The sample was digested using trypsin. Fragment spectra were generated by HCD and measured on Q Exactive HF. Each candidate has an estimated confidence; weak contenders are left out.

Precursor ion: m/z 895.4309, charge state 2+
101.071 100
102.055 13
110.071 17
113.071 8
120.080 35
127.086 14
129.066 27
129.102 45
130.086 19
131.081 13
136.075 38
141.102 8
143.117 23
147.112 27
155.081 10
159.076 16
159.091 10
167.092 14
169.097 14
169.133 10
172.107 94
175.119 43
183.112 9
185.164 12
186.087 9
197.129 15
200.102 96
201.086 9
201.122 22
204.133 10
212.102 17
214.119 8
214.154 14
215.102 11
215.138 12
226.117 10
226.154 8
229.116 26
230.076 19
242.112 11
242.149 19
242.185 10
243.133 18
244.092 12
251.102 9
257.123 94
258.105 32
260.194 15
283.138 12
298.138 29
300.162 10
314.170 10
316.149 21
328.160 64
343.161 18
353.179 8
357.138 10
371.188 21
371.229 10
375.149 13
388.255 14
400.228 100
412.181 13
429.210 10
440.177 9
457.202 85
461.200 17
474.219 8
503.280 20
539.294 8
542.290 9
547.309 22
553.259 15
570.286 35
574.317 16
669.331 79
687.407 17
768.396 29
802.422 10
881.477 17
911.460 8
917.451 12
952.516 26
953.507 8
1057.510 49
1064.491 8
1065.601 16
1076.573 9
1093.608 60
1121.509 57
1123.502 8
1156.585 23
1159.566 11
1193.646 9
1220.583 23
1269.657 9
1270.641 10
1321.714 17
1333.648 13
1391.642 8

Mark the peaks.
| m/z | ion |
|---|---|
| 147.112 | y1+ +K |
| 260.194 | y2+ +I |
| 388.255 | y3+ +Q |
| 503.280 | y4+ +D |
| 574.317 | y5+ +A |
| 687.407 | y6+ +L |
| 802.422 | y7+ +D |
| 917.451 | y8+ +D |
| 1064.491 | y9+ +M(ox) |
| 1121.509 | y10+ +G |
| 1220.583 | y11+ +V |
| 1333.648 | y12+ +L |
| 129.066 | b1+ +(cam)-A |
| 200.102 | b2+ +A |
| 257.123 | b3+ +G |
| 328.160 | b4+ +A |
| 457.202 | b5+ +E |
| 570.286 | b6+ +L |
| 129.102 | y1-H2O+ |
| 130.086 | y1-NH3+ |
| 242.185 | y2-H2O+ |
| 371.229 | y3-NH3+ |
| 1057.510 | y10-CH4SO+ |
| 1156.585 | y11-CH4SO+ |
| 1269.657 | y12-CH4SO+ |
| 101.071 | a1+ |
| 172.107 | a2+ |
| 429.210 | a5+ |
| 542.290 | a6+ |
| 258.105 | GAE internal |
| 314.170 | AEL internal |
| 371.188 | GAEL internal |
| 102.055 | immonium E |

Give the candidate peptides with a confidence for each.
(cam)-AAGAELVGM(ox)DDLADQIK
Probability: 90%
Next best: -